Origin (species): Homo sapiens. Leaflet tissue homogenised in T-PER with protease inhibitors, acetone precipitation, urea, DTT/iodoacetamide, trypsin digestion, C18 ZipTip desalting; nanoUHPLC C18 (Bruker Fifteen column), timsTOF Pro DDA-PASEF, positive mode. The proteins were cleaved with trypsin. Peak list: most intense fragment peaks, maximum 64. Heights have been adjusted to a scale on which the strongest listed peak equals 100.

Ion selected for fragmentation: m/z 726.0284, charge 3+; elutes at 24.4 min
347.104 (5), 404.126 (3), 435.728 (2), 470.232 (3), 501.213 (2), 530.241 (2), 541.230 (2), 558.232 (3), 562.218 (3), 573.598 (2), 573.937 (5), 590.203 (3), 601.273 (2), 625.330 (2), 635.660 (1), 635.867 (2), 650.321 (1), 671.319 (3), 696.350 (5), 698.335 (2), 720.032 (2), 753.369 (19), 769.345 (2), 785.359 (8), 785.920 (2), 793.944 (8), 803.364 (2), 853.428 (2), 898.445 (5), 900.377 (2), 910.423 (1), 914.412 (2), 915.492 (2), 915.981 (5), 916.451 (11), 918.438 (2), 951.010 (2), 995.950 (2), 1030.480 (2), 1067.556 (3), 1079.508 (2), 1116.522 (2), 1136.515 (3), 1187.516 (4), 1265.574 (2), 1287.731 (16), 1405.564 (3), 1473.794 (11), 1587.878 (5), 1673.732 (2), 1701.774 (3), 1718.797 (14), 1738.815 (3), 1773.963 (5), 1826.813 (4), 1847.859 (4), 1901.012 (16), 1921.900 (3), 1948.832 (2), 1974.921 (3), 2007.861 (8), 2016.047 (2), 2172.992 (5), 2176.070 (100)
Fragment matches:
y11 1287.731
y13 +AD 1473.794
y14++ +L 793.944
y16++ +GW 915.492
y17 +A 1901.012
y17++ 951.010
y18 +D 2016.047
b3 +C[+57.0215]DA 347.104
b4 +G 404.126
b5 +W 590.203
parent-H2O+++ 720.032
parent 2176.070
Candidates, best first: {"C[+57.0215]DAGWLADGSVRYPISRPR": 0.90}
Molecular formula: C94H146N30O28S
Calculated monoisotopic mass: 2175.0644 Da
Precursor mass error: -0.5 ppm
Explained intensity: 48%
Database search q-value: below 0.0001
Species: Homo sapiens
Residues the ladder does not order: A7-D8, G9-R19